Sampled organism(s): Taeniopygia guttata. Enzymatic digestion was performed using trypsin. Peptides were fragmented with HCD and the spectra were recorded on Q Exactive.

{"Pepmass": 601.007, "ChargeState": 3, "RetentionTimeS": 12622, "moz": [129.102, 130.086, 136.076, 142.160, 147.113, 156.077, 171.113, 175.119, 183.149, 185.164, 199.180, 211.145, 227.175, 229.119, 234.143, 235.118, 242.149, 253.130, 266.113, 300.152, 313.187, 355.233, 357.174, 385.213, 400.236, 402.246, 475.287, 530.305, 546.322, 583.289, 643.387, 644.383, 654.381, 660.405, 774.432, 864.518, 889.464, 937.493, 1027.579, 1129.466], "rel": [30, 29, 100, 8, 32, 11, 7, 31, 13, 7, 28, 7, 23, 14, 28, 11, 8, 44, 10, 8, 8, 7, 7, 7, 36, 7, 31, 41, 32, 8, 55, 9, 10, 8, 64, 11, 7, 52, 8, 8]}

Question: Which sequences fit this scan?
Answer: LLQALDPLYMIQNLR, very high, 99%

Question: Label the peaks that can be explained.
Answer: immonium Y = 136.08, y1 = 175.12, int PL-CO = 183.15, a2 = 199.18, int PL = 211.15, b2 = 227.18, int LD = 229.12, int LQ = 242.15, int LQA = 313.19, b3 = 355.23, y3 = 402.25, y4 = 530.31, y5 = 643.39, b6 = 654.38, y6 = 774.43, b8 = 864.52, y7 = 937.49, b9 = 1027.58

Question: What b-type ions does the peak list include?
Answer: b2, b3, b6, b8 and b9.

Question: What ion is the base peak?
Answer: m/z 136.076 is assigned as immonium Y, that is, the immonium ion of tyrosine.

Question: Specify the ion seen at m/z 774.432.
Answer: The signal at m/z 774.432 is annotated y6: the last 6 residues (MIQNLR), charge 1+.

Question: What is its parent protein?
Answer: 26S proteasome non-ATPase regulatory subunit 5 (PSMD5, H0Z7Z9), residues 71 to 85.